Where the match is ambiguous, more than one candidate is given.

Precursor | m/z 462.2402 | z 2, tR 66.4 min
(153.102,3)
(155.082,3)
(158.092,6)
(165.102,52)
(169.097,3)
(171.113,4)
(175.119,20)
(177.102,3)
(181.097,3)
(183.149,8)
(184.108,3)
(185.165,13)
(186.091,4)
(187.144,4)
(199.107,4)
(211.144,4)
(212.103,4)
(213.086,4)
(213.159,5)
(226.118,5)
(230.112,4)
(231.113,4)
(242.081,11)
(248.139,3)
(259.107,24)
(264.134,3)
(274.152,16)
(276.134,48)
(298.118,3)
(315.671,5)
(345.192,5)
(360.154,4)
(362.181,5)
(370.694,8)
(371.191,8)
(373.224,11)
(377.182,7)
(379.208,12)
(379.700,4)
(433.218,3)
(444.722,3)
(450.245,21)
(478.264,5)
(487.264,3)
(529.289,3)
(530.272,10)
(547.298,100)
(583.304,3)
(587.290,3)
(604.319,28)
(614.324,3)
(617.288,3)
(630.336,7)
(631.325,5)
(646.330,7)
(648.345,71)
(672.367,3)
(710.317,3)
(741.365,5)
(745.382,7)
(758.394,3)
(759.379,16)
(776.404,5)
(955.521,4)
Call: FQTPAGFR, secure
PTMs: none
Theoretical neutral mass: 922.4661 Da
Protein: Sporulation related protein (SPO2925, Q5LPC3)
Organism: Ruegeria pomeroyi
Observed mass: 922.466 Da
Order taken from the database: G6-F7
Ion assignments: 158.092 y1-NH3, 169.097 int(PA), 171.113 int(TP-CO), 175.119 y1, 181.097 int(TP-H2O), 199.107 int(TP), 212.103 int(QT-H2O), 226.118 int(PAG), 230.112 int(QT), 248.139 a2, 259.107 b2-NH3, 274.152 y5 2+, 276.134 b2, 315.671 y6-H2O 2+, 360.154 b3-NH3, 362.181 y3-NH3, 377.182 b3, 379.208 y3, 379.700 y7-H2O 2+, 433.218 y4-NH3, 450.245 y4, 530.272 y5-NH3, 547.298 y5, 630.336 y6-H2O, 631.325 y6-NH3, 648.345 y6, 758.394 y7-H2O, 759.379 y7-NH3, 776.404 y7

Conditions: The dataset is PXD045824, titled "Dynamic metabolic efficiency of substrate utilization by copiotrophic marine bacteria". Species in the dataset: Alteromonas macleodii and Ruegeria pomeroyi DSS-3. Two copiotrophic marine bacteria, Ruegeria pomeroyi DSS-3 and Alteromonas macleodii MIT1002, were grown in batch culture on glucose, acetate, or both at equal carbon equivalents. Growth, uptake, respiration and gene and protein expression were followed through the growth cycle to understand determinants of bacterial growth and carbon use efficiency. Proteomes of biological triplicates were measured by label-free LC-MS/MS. Sample conditions: strain: DSS-3; material: cells; medium: acetate. The sample was digested using trypsin. The mass spectrometer used for acquisition was Orbitrap Fusion.